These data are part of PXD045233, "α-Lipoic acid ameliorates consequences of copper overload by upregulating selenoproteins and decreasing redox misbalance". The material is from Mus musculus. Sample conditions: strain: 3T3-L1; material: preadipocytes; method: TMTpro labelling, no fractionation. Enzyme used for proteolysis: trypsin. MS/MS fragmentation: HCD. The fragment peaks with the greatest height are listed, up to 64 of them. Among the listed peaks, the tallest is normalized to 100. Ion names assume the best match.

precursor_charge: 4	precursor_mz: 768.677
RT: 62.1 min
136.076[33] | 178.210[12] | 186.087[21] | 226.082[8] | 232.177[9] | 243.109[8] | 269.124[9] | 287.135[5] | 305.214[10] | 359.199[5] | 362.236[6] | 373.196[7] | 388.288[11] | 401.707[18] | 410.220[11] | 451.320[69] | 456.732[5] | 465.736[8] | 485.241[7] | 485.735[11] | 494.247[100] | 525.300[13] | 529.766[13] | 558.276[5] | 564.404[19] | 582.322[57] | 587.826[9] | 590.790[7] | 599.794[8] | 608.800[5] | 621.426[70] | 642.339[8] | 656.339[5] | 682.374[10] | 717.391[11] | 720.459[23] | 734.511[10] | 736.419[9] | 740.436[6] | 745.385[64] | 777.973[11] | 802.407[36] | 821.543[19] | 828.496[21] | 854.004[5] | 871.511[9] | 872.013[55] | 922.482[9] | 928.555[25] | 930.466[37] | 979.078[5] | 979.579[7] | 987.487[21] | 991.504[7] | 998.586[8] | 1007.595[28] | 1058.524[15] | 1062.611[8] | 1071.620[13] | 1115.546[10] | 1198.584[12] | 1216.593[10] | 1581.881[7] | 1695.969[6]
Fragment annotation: y1 +K[TMTpro] 451.32; y2 +I 564.40; y3 +G 621.43; y4 +L 734.51; y5 +S 821.54; y8^2 +K[TMTpro]GE 720.46; y9^2 +D 777.97; y10^2 +T 828.50; y11^2 +S 872.01; y12^2 +L 928.56; y13^2 +T 979.08; y16^2 +GAG 1071.62; b1 +[TMTpro]-G 362.24; b2 +Y 525.30; b3 +G 582.32; b4 +Y 745.39; b5 +G 802.41; b6 +Q 930.47; b7 +G 987.49; b8 +A 1058.52; b9 +G 1115.55; b10 +T 1216.59; y14-H2O^2 998.59; y16-H2O^2 1062.61; b10-H2O 1198.58; a4 717.39; int. GQ 186.09; int. GQG 243.11; int. GAGT 287.14; int. STDK[TMTpro] 736.42; immonium Y 136.08; tag ion 305.21; y13^2+i 979.58
Match: [TMTpro]-GYGYGQGAGTLSTDK[TMTpro]GESLGIK[TMTpro]
How sure: 99%
Modified residues: a TMTpro tag on the N-terminus, a TMTpro tag on K15 and a TMTpro tag on K22; Formula: C117[13C]21H222N28[15N]6O43; Cleavages seen: 19 of 21; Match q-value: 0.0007